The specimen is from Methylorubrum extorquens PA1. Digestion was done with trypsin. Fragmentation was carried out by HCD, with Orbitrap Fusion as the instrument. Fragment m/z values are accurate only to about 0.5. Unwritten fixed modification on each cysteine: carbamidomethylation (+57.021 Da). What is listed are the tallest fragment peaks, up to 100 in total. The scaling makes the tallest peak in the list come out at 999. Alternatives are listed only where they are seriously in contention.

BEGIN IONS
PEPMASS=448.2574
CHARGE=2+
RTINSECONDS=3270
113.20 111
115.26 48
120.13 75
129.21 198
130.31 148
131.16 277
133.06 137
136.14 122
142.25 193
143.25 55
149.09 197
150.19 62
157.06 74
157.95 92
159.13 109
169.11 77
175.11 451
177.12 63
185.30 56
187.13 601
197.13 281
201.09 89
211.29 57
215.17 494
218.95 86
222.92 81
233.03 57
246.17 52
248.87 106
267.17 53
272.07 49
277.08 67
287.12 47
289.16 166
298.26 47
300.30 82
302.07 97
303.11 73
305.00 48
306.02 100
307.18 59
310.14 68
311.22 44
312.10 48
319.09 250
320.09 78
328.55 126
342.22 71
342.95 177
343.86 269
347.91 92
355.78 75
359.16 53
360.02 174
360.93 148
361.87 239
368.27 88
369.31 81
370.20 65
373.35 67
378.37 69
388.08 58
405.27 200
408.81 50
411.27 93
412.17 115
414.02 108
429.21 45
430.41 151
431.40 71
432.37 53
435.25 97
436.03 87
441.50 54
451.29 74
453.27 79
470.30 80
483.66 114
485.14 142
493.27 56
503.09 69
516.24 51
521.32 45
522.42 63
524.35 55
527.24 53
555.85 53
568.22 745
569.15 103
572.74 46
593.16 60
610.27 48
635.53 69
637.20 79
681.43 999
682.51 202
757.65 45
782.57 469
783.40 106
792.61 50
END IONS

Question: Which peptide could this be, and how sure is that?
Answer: ITLYVMR
Probability: 99%

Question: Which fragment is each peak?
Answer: 175.11 y1, 405.27 y3, 568.22 y4, 681.43 y5, 782.57 y6, 215.17 b2, 289.16 y2-NH3, 197.13 b2-H2O, 187.13 a2, 300.30 a3, 136.14 Y immonium, 569.15 y4 isotope, 682.51 y5 isotope, 783.40 y6 isotope

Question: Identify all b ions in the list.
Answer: b2.

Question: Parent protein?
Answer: Pyrimidine 5'-nucleotidase (BK022_18325, A0A1S1P3B2), residues 46 to 52; it is shared, with other genes numbering 1.